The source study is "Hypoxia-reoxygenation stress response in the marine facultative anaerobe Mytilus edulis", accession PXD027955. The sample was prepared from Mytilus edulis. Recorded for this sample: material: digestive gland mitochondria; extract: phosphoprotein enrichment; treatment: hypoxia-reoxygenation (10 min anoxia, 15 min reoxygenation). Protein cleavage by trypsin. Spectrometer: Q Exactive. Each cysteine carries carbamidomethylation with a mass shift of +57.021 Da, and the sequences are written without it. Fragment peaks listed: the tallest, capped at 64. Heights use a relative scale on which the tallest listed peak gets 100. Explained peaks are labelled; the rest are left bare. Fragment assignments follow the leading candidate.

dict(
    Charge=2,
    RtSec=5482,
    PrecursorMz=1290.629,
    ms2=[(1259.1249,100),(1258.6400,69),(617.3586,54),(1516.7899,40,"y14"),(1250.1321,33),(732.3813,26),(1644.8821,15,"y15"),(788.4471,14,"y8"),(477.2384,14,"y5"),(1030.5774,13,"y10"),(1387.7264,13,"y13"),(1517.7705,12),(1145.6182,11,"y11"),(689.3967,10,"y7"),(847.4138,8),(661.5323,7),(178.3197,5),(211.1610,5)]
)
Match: VM(+15.99)EDADMKKEEIDEIVLVGGSTR
P(correct): 50%
Lower-ranked matches: VMEDADM(+15.99)KKEEIDEIVLVGGSTR (prob. 40%)